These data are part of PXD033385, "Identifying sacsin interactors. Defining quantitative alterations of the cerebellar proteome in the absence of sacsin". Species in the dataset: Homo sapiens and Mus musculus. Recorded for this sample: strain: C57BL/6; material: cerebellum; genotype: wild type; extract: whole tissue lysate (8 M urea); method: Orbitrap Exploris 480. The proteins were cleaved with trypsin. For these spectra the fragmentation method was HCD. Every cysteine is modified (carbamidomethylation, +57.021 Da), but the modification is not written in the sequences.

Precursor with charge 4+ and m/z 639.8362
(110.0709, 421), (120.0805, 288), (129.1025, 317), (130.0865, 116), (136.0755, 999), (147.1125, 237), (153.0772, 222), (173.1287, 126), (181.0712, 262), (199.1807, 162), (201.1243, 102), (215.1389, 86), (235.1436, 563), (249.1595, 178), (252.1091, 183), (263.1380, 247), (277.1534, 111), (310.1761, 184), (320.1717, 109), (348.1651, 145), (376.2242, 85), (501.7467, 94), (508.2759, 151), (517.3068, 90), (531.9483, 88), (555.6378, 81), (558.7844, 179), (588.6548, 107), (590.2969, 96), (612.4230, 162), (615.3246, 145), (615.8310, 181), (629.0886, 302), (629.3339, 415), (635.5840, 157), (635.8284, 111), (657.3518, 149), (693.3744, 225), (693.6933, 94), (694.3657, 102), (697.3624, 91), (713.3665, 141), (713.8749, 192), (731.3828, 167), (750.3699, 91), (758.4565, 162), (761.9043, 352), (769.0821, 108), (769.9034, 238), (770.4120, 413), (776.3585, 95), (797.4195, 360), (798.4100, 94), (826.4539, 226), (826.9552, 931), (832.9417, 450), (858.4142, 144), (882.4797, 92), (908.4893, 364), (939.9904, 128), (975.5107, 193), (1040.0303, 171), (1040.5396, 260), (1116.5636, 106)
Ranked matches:
  (carb)-HALLEADVAAHQDRIDGITIQAR - 80%
  another sequence or form - 20%
Precursor neutral mass: 2555.316 Da
Fragment annotation: y_15^2 832.9417, imm(H) 110.0709, y_14^2 797.4195, y_13^2 761.9043, b_1 181.0712, y_19^2 iso1 1040.5396, y_12^2 693.3744, a_1 153.0772, y_18^2 975.5107, b_2 252.1091, y_19^2 1040.0303, y_20^3 731.3828, y_7 758.4565, precursor-NH3^4 635.5840, y_13^3 508.2759, y_17^2 939.9904, y_21^3 769.0821, y_16^3 588.6548, y_19^3 693.6933, y_16^2 882.4797, y_14^3 531.9483, y_15^3 555.6378